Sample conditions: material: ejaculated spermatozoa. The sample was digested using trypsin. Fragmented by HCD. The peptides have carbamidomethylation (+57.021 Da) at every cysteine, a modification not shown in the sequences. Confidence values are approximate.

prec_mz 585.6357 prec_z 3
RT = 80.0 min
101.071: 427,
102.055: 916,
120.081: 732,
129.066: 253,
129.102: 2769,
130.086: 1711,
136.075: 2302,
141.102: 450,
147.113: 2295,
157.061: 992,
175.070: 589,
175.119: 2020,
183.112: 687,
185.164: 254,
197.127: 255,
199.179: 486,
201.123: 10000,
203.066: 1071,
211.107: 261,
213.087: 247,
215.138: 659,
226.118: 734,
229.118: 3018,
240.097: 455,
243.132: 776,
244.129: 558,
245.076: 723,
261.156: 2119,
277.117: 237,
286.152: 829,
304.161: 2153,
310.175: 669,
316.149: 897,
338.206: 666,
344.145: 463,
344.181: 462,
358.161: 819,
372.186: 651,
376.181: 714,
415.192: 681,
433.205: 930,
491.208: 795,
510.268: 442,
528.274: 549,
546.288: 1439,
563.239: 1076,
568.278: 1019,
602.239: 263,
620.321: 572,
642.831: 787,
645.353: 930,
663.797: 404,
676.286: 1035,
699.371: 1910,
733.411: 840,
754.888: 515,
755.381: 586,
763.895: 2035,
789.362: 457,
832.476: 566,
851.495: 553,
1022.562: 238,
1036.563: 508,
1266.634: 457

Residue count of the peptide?
It has 15 residues.

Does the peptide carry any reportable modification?
Yes. Modification(s): deamidation on N12.

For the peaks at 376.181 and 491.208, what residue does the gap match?
The gap comes to 115.027. The residue that fits is asparagine (N) with deamidation, residue mass 115.027.

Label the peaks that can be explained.
147.113 → y1
261.156 → y2
376.181 → y3
491.208 → y4
676.286 → y6
642.831 → y11^2+
699.371 → y12^2+
763.895 → y13^2+
229.118 → b2
358.161 → b3
129.102 → y1-H2O
130.086 → y1-NH3
244.129 → y2-NH3
602.239 → y5-NH3
1266.634 → y11-H2O
754.888 → y13-H2O^2+
755.381 → y13-NH3^2+
211.107 → b2-H2O
201.123 → a2
215.138 → int(LE-CO)
243.132 → int(LE)
286.152 → int(ER)
528.274 → int(EIER)
101.071 → immonium Q
102.055 → immonium E

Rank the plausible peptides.
DLEIERPILGQN[+0.9840]DNK (confident)

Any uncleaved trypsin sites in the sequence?
No site was missed.

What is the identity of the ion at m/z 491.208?
The identity of the m/z 491.208 peak is y4: the last 4 residues (NDNK), charge 1+.

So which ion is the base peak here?
m/z 201.123 is labelled a2, which refers to the first 2 residues (DL), charge 1+, minus CO.